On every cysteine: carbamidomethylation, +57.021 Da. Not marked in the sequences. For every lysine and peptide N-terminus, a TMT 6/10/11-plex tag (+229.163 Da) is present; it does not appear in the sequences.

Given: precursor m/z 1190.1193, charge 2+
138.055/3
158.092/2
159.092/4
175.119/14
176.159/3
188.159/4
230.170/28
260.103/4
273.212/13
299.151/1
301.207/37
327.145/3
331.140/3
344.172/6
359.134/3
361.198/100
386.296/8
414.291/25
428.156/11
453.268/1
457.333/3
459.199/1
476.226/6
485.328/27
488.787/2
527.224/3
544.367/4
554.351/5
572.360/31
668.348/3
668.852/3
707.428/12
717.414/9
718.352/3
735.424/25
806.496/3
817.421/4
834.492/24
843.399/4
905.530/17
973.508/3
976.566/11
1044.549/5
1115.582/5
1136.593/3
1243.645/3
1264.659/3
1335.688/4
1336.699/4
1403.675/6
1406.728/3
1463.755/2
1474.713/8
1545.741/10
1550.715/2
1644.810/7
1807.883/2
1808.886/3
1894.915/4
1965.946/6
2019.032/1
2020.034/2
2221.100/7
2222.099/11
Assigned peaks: y1-NH3 at 158.092, Imm-W at 159.092, y1 at 175.119, cleaved tag at 230.170, a1 at 273.212, b1 at 301.207, y2-NH3 at 344.172, y2 at 361.198, a2 at 386.296, b2 at 414.291, a3 at 457.333, y3-NH3 at 459.199, y3 at 476.226, b3 at 485.328, a4 at 544.367, b4-H2O at 554.351, b4 at 572.360, a5 at 707.428, b5-H2O at 717.414, y5 at 718.352, b5 at 735.424, a6 at 806.496, y6 at 817.421, b6 at 834.492, b7 at 905.530, y8 at 973.508, b8 at 976.566, y9 at 1044.549, y10 at 1115.582, b9 at 1136.593, y11 at 1243.645, b10 at 1264.659, b11 at 1335.688, b11 13C at 1336.699, y12 at 1403.675, b12 at 1406.728, b13 at 1463.755, y13 at 1474.713, y14 at 1545.741, y15 at 1644.810, y16 at 1807.883, y16 13C at 1808.886, y17 at 1894.915, y18 at 1965.946, b18 at 2019.032, b18 13C at 2020.034
Shortlist:
1) ALASYVAACQAAGVVIEDWR - firm, 99%
Mods: only the fixed ones | Formula: C103[13C]4H168N27[15N]O31S | Calculated monoisotopic mass: 2378.2256 Da | Error: -0.6 ppm | Source protein: IgGFc-binding protein (FCGBP, Q9Y6R7) | Taxon: Homo sapiens | Observed mass: 2378.224 Da | Order not shown by the fragments: I16-E17

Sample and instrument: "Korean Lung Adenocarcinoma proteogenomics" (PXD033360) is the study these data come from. Organism: Homo sapiens. Conditions of this sample: material: lung tissue; clinical group: never-smoker lung adenocarcinoma without EGFR or ALK alteration; extract: tryptic peptides, high-pH reversed-phase fraction, global proteome; fraction: 10. Proteins were proteolysed with trypsin. Peptides were fragmented with HCD and the spectra were recorded on Q Exactive.